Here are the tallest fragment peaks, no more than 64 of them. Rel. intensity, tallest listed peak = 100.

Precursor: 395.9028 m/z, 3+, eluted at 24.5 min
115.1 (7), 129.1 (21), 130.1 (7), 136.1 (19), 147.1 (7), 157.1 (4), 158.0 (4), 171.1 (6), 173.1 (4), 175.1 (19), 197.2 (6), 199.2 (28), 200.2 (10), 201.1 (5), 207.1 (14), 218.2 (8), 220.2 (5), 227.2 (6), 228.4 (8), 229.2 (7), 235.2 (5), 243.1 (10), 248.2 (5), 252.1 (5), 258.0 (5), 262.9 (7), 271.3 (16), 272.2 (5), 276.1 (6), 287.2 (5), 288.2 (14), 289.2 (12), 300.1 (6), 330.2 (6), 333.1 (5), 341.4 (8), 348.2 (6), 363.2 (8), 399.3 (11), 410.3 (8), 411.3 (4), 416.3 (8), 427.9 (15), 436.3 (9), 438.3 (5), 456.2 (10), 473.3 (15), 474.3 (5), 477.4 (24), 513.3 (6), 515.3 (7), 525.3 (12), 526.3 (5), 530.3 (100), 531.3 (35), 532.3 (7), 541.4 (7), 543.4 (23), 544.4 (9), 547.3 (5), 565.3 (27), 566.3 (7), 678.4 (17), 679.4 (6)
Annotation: y1 175.1 | y2 288.2 | y3 416.3 | y4 473.3 | y5 530.3 | b3 341.4 | b5 543.4 | y1-H2O 157.1 | y3-NH3 399.3 | b4-H2O 438.3 | b5-H2O 525.3 | b4 or y4-NH3 456.2 | y4+i 474.3 | y5+i 531.3 | b5+i 544.4
Possible sequences:
- KVLDSLGGQIR (99%)
Modified residues: none
Monoisotopic mass: 1184.6877 Da
Precursor mass error: -1.0 ppm
Explained intensity: 39%
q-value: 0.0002
Protein's organism: Ruminiclostridium cellulolyticum

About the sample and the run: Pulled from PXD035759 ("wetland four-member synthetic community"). Experimental condition: organism: Ruminiclostridium cellulolyticum + Desulfovibrio vulgaris + Methanospirillum hungatei + Methanosaeta concilii; strain: H10 + Hildenborough + JF-1 + GP6; material: cells (quad-culture cell pellet); medium: modified VM medium with 10 g/L cellulose. Proteins were cut into peptides with trypsin. Fragmentation by HCD; spectra measured on LTQ Orbitrap Elite. MS2 resolution: low (0.5 m/z tolerance).